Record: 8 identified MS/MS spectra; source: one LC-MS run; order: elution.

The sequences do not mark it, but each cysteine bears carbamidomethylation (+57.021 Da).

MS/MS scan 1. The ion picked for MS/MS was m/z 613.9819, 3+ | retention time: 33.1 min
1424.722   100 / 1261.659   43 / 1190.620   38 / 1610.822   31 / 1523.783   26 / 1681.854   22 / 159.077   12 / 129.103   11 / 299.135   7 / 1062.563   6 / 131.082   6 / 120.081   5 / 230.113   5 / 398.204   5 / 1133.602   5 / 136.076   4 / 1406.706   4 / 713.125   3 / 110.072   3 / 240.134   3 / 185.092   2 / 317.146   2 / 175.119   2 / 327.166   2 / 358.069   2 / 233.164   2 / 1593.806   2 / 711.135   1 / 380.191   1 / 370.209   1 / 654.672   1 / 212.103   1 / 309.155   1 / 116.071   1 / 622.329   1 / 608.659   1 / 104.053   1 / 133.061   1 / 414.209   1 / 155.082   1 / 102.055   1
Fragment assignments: 131.082 = a2; 136.076 = imm(Y); 159.077 = b2; 175.119 = y1; 212.103 = b3-H2O; 230.113 = b3; 299.135 = b4-H2O; 317.146 = b4; 398.204 = b5-H2O; 622.329 = y14-H2O^2; 1062.563 = y11; 1133.602 = y12; 1190.620 = y13; 1261.659 = y14; 1406.706 = y15-H2O; 1424.722 = y15; 1523.783 = y16; 1593.806 = y17-NH3; 1610.822 = y17; 1681.854 = y18
Matches:
1. SAASVYAGAGGSGSRISVSR | 0.90
Formula: C75H126N26O28; Monoisotopic mass: 1838.9235 Da; Mass error: +0.2 ppm

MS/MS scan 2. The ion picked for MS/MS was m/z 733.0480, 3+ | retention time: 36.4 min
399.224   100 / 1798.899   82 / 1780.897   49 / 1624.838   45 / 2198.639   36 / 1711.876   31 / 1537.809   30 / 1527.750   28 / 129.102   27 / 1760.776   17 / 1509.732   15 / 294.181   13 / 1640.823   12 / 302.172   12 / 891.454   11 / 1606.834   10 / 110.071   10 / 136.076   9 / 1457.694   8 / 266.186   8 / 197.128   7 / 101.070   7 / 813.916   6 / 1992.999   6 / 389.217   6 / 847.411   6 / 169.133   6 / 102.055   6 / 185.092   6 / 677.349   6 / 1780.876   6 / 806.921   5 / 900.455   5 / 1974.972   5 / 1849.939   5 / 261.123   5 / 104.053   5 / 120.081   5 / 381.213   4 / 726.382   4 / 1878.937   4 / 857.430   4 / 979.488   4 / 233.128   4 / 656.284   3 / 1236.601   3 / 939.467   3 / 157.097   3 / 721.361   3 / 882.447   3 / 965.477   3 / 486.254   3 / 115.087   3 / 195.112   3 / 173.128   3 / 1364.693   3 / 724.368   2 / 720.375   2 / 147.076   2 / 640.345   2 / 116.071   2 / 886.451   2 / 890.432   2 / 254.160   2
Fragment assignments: 101.070 = imm(Q); 136.076 = imm(Y); 147.076 = a2; 157.097 = int SP-CO; 169.133 = int PV-CO; 185.092 = int SP; 195.112 = int PP; 197.128 = int PV; 233.128 = int PY-CO; 254.160 = int PR; 261.123 = int PY; 294.181 = int PPV; 302.172 = y3; 381.213 = y4-H2O; 389.217 = int PYK; 399.224 = y4; 486.254 = y5; 677.349 = b13^2; 891.454 = b18-NH3^2; 939.467 = b19-H2O^2; 1509.732 = b15-H2O; 1527.750 = b15; 1537.809 = y16; 1640.823 = b16; 1711.876 = b17; 1780.897 = b18-H2O; 1798.899 = b18; 1878.937 = b19-NH3; 1974.972 = b20-H2O; 1992.999 = b20
Matches:
1. SSPYKPRPPQGSASSIASPPVS | 0.90
Formula: C96H153N27O32; Monoisotopic mass: 2196.1175 Da; Mass error: +2.1 ppm

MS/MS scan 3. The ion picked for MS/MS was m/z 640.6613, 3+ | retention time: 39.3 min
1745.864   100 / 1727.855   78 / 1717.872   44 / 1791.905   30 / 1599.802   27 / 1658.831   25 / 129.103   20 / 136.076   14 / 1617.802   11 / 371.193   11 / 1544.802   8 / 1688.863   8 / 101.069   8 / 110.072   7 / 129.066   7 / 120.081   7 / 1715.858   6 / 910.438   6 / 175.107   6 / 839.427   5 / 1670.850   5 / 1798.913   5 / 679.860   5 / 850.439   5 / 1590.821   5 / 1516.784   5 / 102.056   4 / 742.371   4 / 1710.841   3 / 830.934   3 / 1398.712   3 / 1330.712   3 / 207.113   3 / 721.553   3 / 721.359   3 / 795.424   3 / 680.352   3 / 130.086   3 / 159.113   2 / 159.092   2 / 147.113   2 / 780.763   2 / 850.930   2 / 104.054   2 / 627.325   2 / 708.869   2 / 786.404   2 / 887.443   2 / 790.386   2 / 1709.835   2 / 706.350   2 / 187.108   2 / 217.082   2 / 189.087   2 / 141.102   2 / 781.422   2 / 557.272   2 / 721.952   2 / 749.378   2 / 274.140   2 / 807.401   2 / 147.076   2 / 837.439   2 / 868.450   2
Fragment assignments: 101.069 = a2; 129.066 = b2; 159.092 = imm(W); 159.113 = int SV-CO; 175.107 = y2; 187.108 = int SV; 274.140 = int SVS; 679.860 = b15^2; 839.427 = y17^2; 887.443 = y9-NH3; 1516.784 = y15-NH3; 1544.802 = b16; 1590.821 = y16; 1658.831 = b18; 1717.872 = y18-NH3; 1727.855 = b19-H2O; 1745.864 = b19; 1791.905 = y19
Matches:
1. GAGGSGSRISVSRSVWGGSVG | 0.90
Formula: C79H130N28O28; Monoisotopic mass: 1918.9609 Da; Mass error: +0.6 ppm

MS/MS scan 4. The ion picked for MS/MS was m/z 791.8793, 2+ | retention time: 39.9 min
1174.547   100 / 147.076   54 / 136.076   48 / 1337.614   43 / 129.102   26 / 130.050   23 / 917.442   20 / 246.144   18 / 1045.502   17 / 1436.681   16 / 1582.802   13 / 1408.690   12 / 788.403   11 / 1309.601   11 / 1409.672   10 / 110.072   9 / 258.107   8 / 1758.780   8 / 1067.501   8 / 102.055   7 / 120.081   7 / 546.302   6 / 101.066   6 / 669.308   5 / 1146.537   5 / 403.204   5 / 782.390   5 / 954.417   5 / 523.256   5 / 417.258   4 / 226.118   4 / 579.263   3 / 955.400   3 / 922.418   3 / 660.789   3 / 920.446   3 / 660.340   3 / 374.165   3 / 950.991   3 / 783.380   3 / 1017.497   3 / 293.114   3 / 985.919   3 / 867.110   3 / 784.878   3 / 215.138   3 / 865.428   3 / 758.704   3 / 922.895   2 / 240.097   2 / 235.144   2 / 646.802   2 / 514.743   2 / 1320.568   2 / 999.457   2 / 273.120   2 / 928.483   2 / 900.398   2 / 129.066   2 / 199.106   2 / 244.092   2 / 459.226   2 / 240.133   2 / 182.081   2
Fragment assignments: 102.055 = imm(E); 120.081 = imm(F); 129.066 = y1-H2O; 130.050 = y1-NH3; 136.076 = imm(Y); 147.076 = y1; 240.097 = int QE-H2O; 244.092 = int EN; 246.144 = y2; 258.107 = int QE; 293.114 = int EY; 417.258 = b3; 459.226 = b7^2; 514.743 = b8-NH3^2; 523.256 = b8^2; 546.302 = b4; 579.263 = b9-NH3^2; 660.340 = b5; 660.789 = b10-NH3^2; 669.308 = b10^2; 788.403 = b6; 917.442 = b7; 1045.502 = b8; 1174.547 = b9; 1337.614 = b10; 1408.690 = a11; 1436.681 = b11
Matches:
1. RFLENQEQEYVQ | 0.99
Formula: C69H103N19O24; Monoisotopic mass: 1581.7423 Da; Mass error: +1.1 ppm

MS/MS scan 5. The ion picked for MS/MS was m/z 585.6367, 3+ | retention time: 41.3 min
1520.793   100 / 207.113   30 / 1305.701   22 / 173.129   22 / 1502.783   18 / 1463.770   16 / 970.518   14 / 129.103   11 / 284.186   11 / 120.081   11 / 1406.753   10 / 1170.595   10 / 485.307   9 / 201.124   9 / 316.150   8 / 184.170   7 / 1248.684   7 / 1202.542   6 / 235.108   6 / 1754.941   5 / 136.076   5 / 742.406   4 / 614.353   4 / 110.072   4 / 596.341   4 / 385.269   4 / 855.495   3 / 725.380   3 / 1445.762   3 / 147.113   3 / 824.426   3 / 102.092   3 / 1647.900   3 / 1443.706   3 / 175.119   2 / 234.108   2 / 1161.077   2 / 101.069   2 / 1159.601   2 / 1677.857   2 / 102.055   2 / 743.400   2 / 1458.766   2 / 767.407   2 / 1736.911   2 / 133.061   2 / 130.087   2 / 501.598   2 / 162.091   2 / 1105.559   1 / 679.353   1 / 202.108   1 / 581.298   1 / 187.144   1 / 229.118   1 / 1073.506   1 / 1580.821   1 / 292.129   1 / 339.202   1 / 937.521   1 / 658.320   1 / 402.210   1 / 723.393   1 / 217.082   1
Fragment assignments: 120.081 = imm(F); 175.119 = y1; 207.113 = a2; 235.108 = b2; 292.129 = b3; 679.353 = y7; 1248.684 = y13; 1305.701 = y14; 1406.753 = y15; 1445.762 = y16-H2O; 1463.770 = y16; 1502.783 = y17-H2O; 1520.793 = y17
Matches:
1. SFGGTGGGSVRIGSGGVFR | 0.90
Formula: C75H119N25O24; Monoisotopic mass: 1753.8860 Da; Mass error: +1.3 ppm

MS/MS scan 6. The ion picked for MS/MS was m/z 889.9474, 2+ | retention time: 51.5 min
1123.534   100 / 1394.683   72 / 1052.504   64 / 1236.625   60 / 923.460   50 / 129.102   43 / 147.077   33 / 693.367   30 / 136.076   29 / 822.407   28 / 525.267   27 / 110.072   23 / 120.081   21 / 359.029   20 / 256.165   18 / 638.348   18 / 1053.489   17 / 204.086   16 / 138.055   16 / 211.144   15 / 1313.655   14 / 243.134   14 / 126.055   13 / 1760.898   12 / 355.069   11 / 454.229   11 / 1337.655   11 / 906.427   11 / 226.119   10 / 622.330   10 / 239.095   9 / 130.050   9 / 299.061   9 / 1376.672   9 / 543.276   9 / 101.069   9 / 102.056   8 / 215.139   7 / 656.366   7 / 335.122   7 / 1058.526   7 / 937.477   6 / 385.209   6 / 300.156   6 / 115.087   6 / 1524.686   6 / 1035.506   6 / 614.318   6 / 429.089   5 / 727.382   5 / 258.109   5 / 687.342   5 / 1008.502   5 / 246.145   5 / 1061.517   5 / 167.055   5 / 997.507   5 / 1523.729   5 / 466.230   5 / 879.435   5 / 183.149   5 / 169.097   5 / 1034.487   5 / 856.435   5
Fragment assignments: 101.069 = imm(Q); 102.056 = imm(E); 115.087 = a2; 130.050 = y1-NH3; 136.076 = imm(Y); 147.077 = y1; 215.139 = int TL; 243.134 = int LE; 246.145 = y2; 256.165 = b3; 300.156 = int LEG; 385.209 = b4; 466.230 = y4; 525.267 = b6-H2O; 543.276 = b6; 622.330 = y5; 638.348 = b7-H2O; 656.366 = b7; 693.367 = y6; 822.407 = y7; 856.435 = b9; 906.427 = y8-NH3; 923.460 = y8; 1034.487 = y9-H2O; 1052.504 = y9; 1123.534 = y10; 1236.625 = y11; 1313.655 = b13; 1337.655 = y12; 1376.672 = y13-H2O; 1394.683 = y13; 1523.729 = y14
Matches:
1. AALEGTLAETEARYGVQ | 0.99
Formula: C76H123N21O28; Monoisotopic mass: 1777.8846 Da; Mass error: -2.5 ppm

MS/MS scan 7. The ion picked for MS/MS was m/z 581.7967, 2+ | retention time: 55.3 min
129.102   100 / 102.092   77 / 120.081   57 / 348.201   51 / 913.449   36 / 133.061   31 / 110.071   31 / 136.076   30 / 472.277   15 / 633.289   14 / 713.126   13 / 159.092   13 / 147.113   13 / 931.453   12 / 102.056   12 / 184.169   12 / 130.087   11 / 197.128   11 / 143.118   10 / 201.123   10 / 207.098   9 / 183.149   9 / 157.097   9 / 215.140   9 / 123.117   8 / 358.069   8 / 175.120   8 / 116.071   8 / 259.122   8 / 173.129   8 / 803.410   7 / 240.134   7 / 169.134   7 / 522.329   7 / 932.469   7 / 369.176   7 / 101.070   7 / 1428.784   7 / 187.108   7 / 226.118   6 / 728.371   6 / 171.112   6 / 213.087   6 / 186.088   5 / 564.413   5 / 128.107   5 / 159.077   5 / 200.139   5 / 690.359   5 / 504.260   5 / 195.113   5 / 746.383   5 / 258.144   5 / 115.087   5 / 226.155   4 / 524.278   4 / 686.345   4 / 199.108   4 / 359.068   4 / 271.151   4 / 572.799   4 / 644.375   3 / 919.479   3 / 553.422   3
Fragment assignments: 120.081 = imm(F); 133.061 = y2; 159.077 = b2; 186.088 = int GGA; 240.134 = b3-H2O; 258.144 = b3; 524.278 = b7-H2O; 572.799 = parent-H2O^2; 728.371 = b9-H2O; 746.383 = b9; 803.410 = b10; 913.449 = b12-H2O; 931.453 = b12
Matches:
1. TGVGLGGFGGAGVGG | 0.90
Formula: C50H79N15O17; Monoisotopic mass: 1161.5778 Da; Mass error: +0.9 ppm

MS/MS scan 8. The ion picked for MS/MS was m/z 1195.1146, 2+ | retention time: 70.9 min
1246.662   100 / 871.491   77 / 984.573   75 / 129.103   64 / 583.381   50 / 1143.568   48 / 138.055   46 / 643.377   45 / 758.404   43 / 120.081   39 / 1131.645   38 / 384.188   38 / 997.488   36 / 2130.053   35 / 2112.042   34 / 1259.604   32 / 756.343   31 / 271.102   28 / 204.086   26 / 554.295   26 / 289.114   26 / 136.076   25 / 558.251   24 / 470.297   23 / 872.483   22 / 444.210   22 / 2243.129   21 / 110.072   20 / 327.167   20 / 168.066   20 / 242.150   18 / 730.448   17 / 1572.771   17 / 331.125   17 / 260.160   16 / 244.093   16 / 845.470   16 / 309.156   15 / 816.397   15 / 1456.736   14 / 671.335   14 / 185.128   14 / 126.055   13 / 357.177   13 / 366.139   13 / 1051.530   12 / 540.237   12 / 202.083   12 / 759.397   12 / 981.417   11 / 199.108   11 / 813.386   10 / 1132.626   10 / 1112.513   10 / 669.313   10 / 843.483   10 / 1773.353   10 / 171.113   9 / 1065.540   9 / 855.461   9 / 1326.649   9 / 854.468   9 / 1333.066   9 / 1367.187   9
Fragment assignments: 120.081 = imm(F); 171.113 = int GL; 185.128 = int AI; 199.108 = int PT; 202.083 = b2; 242.150 = y3-H2O; 244.093 = int DGA; 260.160 = y3; 271.102 = b3-H2O; 289.114 = b3; 309.156 = int PTQ-H2O; 327.167 = int PTQ; 331.125 = int SDGA; 357.177 = int DGAI; 384.188 = b4-H2O; 470.297 = int IKLD; 554.295 = int PTQGGL; 643.377 = b6; 758.404 = b7; 854.468 = b8-NH3; 871.491 = b8; 984.573 = b9; 1065.540 = b21^2; 1131.645 = b10; 1143.568 = y13; 1246.662 = b11; 2112.042 = b21-H2O; 2130.053 = b21
Matches:
1. SNSIKLDIIFDPTQGGLSDGAIAG | 0.90
Formula: C104H169N27O37; Monoisotopic mass: 2388.2173 Da; Mass error: -1.1 ppm

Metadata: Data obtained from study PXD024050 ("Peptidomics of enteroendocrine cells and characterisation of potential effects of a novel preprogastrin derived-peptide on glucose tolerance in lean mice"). Species: Mus musculus. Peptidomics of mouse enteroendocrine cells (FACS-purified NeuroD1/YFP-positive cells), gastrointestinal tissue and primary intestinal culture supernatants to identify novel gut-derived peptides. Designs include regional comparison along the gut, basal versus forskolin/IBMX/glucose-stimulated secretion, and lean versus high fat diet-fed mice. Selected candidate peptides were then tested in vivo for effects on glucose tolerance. The peptides went into the measurement without being digested by a protease. The mass spectrometer was Q Exactive.